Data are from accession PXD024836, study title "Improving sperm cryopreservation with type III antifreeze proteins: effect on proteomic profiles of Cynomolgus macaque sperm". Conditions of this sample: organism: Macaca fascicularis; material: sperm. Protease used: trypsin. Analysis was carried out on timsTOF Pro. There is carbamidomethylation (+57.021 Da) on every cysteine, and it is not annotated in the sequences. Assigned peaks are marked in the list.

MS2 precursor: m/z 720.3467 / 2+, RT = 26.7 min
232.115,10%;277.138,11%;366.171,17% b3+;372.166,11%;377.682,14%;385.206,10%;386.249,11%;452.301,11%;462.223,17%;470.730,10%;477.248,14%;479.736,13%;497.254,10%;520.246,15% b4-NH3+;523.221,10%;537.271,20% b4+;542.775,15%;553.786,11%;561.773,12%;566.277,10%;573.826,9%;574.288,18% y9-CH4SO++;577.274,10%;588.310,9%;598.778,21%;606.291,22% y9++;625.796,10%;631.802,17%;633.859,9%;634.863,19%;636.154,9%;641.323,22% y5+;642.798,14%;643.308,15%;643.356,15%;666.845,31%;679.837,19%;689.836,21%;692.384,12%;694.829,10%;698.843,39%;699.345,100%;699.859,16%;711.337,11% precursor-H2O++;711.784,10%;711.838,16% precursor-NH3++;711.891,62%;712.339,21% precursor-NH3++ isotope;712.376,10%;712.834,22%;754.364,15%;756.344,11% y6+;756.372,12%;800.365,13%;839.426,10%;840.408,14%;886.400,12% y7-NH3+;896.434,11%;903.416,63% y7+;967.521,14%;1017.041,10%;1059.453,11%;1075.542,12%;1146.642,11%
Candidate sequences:
  LDHK(carb)FDLM(ox)YAK - 0.90
Modified residues: carbamylation on K4 and oxidation on M8; Calculated mass: 1438.6915 Da; Backbone bonds with an ion: 5 of 10; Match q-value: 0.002; Precursor neutral mass: 1438.679 Da